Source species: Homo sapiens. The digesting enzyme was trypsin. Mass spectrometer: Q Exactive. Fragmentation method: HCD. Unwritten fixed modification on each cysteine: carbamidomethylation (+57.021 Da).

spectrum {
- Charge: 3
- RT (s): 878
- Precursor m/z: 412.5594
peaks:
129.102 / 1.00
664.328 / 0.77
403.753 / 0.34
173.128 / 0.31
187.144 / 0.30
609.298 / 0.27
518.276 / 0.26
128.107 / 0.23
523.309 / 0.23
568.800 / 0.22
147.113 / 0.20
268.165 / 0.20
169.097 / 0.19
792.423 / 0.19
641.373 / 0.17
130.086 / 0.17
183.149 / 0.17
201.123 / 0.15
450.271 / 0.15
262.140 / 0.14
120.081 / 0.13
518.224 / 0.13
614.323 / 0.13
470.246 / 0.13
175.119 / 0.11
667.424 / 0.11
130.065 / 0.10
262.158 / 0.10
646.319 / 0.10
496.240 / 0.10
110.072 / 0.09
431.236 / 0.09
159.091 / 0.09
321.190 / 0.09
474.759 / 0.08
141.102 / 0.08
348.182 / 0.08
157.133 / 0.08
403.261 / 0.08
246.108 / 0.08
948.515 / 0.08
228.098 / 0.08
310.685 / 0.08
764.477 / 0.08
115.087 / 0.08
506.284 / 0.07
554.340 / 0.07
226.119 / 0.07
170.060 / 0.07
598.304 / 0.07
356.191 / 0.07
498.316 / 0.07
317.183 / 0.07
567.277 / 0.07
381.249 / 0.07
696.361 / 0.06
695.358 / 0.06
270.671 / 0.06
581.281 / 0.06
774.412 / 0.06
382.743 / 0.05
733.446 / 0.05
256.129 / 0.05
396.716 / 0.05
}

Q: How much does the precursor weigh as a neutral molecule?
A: Using (m/z − 1.00728) × 3, the mass is 1234.656 Da.

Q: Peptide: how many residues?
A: Peptide length = 12 residues.

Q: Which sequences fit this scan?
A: VTSGVKPASFDK (confidence 99%)

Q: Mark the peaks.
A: 129.102 y1-H2O | 664.328 y6 | 173.128 a2 | 518.276 y10++ | 568.800 y11++ | 147.113 y1 | 792.423 y7 | 130.086 y1-NH3 | 201.123 b2 | 262.140 y2 | 120.081 imm(F) | 518.224 PASFD internal | 646.319 y6-H2O | 496.240 y4 | 474.759 y9++ | 246.108 TSG internal | 948.515 y9 | 228.098 TSG-H2O internal | 567.277 y5 | 774.412 y7-H2O | 256.129 PAS internal | 396.716 y7++

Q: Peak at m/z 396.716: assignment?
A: Ion: y7++. m/z: 396.716. Corresponds to the last 7 residues (KPASFDK), charge 2+.